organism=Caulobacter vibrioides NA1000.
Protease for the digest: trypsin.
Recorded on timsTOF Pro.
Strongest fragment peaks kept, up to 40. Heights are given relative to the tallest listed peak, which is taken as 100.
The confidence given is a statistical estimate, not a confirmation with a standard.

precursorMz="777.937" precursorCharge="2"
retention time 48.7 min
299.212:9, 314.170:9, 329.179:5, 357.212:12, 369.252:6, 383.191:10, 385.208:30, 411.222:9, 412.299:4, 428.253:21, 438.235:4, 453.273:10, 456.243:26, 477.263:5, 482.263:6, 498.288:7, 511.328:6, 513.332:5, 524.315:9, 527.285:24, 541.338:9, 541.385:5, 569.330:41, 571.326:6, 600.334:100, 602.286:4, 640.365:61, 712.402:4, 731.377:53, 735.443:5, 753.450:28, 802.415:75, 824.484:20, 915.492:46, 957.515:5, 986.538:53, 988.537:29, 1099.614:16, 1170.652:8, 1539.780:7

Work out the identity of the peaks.
600.334 y6, 802.415 y8, 640.365 b7, 731.377 y7, 986.538 y10, 915.492 y9, 569.330 b6, 385.208 b4, 753.450 b8, 456.243 b5, 428.253 y4-H2O, 824.484 b9, 1099.614 y11, 357.212 a4, 383.191 PGVE internal, 541.338 a6, 314.170 b3, 1170.652 y12, 369.252 ALAL internal, 735.443 b8-H2O, 329.179 y3-H2O, 438.235 b5-H2O

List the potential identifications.
ALEAALALAMPGVEAK
Conf.: 0.90

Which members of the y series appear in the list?
y6, y7, y8, y9, y10, y11 and y12.

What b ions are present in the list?
b3, b4, b5, b6, b7, b8 and b9.

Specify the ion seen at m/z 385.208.
m/z 385.208, ion b4, the first 4 residues (ALEA), charge 1+.